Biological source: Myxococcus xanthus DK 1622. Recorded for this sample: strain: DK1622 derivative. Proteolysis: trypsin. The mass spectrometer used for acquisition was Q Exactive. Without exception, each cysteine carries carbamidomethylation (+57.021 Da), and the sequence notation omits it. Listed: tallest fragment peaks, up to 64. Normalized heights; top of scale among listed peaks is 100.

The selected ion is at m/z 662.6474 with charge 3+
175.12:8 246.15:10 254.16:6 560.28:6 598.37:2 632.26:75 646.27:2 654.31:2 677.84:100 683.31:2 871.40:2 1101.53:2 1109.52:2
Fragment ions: y(12)++ at 677.84, b(6) at 632.26, y(2) at 246.15, y(1) at 175.12, int. PR at 254.16, y(10) at 1101.53
Putative peptide: GSSERDPRPEQVSGEEAR
P(correct): 60%
Measured neutral mass: 1984.920 Da